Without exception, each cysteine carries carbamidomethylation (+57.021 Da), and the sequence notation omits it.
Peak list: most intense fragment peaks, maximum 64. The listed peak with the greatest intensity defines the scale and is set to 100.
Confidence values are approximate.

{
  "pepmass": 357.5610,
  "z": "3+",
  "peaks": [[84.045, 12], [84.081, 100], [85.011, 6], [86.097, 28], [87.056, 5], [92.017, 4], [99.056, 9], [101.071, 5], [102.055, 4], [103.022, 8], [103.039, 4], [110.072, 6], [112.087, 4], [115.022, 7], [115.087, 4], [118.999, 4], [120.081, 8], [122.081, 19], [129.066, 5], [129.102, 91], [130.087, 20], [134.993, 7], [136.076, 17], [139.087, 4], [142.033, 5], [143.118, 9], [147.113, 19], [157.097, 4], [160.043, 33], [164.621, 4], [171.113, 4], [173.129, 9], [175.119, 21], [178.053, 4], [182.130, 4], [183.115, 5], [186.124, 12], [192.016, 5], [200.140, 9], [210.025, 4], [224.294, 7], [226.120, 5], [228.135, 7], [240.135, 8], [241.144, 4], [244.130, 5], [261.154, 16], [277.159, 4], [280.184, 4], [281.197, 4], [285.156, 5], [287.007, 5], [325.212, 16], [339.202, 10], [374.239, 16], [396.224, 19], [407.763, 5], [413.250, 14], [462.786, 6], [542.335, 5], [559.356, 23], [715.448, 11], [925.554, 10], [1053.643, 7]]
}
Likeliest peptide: KQVGVGKLNK
Confidence: confident
Next best: none
PTMs: none | Elemental formula: C47H87N15O13 | Calculated monoisotopic mass: 1069.6608 Da | Share of listed intensity explained: 60% | Cleavages seen: 7 of 9 | Order not fixed by the main ion series: K1-Q2, G6-K7
Identified fragments:
84.045,immonium Q-NH3
84.081,immonium K-NH3
86.097,immonium L/I
87.056,immonium N
101.071,immonium Q
120.081,b(2)-H2O++
129.102,y(1)-H2O
130.087,y(1)-NH3
147.113,y(1)
240.135,b(2)-NH3
244.130,y(2)-NH3
261.154,y(2)
280.184,y(5)++
285.156,internal-QVG
339.202,b(3)-NH3
374.239,y(3)
396.224,b(4)-NH3
407.763,y(8)++
413.250,b(4)
462.786,b(9)++
542.335,y(5)-NH3
559.356,y(5)
715.448,y(7)
925.554,y(9)-NH3

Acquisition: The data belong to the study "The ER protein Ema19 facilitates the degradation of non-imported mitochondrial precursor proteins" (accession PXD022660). Species listed for the study: Chlamydomonas reinhardtii and Saccharomyces cerevisiae. Experimental condition: material: cell lysate; medium: full medium with 2% glucose; extract: GFP-Trap co-immunoprecipitation, on-bead tryptic digest. The peptides come from proteins digested with trypsin. Instrument used: Q Exactive HF. Fragment peaks have been charge-reduced to 1+ wherever their charge could be determined.